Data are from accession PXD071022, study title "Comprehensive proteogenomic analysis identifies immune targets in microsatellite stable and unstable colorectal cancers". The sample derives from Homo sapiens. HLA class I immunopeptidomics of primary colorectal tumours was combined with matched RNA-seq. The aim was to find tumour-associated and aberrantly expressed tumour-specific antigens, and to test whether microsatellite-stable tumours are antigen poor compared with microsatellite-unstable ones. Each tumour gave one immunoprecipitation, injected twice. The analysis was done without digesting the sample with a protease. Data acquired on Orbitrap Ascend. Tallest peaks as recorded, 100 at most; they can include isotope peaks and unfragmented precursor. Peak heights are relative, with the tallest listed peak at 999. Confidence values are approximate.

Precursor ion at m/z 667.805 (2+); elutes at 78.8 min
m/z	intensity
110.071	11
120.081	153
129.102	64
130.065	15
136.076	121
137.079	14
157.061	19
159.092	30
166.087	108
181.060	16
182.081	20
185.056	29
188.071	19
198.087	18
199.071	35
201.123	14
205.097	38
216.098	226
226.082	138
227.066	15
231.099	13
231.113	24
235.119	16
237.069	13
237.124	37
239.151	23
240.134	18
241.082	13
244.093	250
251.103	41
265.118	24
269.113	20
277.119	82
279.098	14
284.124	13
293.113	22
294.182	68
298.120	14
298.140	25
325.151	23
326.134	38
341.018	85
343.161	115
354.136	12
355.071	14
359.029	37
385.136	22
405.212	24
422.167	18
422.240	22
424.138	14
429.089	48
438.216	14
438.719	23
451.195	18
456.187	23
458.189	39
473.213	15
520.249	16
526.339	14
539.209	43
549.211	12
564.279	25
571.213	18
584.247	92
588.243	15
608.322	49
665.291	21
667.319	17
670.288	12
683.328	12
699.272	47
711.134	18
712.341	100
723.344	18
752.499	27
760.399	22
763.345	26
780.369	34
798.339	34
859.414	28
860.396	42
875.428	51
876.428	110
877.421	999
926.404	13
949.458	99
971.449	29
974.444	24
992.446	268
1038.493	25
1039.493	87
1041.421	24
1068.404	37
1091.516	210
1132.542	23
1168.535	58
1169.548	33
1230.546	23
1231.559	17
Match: NEVDPGDWQKF (prob. 99%)
Mods: none; Molecular formula: C60H83N15O20; Share of listed intensity explained: 60%; Protein's organism: Homo sapiens; Measured neutral mass: 1333.595 Da; Residues the ladder does not order: N1-E2
Peak labels: y7 at 877.421; y8 at 992.446; b2 at 244.093; a2 at 216.098; y9 at 1091.516; immonium F at 120.081; b2-H2O at 226.082; b3 at 343.161; y1 at 166.087; int(PGDWQK) at 712.341; int(PGDWQ) at 584.247; y2 at 294.182; y4 at 608.322; y7-NH3 at 860.396; b4 at 458.189; b3-NH3 at 326.134; y6 at 780.369; immonium W at 159.092; y7-H2O at 859.414; y6-NH3 at 763.345; y3-NH3 at 405.212; b9 at 1041.421; y8-H2O at 974.444; int(PGDW) at 456.187; b3-H2O at 325.151; int(DPGD) at 385.136; y3 at 422.240; y5 at 723.344; b2-NH3 at 227.066
Another precursor seems to contribute: IPHTDPVDYEF/2 at m/z 666.81, with b5 at 564.279; b7 at 760.399; b8 at 875.428; b9 at 1038.493